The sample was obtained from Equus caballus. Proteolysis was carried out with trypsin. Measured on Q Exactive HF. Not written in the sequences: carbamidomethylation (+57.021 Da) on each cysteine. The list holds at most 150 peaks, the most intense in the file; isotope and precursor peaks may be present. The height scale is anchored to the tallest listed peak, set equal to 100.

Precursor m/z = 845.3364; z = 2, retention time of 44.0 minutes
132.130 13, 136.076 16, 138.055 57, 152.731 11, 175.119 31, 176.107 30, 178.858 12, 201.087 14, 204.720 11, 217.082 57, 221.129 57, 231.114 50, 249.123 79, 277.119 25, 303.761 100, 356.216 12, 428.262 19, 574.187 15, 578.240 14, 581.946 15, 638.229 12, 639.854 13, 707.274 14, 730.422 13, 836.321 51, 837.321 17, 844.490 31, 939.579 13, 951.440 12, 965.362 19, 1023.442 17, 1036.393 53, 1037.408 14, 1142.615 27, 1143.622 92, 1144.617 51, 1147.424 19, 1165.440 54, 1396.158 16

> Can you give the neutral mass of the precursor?
In daltons, 1688.658, from (m/z − 1.00728) × 2.

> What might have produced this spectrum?
- FTFEEAEEECENR: confident

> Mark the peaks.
[(249.123, "b2"), (221.129, "a2"), (1165.440, "y9"), (1036.393, "y8"), (836.321, "y6"), (231.114, "b2-H2O"), (175.119, "y1"), (277.119, "int. FE"), (965.362, "y7"), (1147.424, "y9-H2O"), (837.321, "y6 iso1"), (201.087, "int. EA"), (707.274, "y5"), (578.240, "y4")]

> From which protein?
Versican core protein (VCAN, A0A5F5PVK6), residues 262 to 274.

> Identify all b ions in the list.
b2.

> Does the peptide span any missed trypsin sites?
It has none.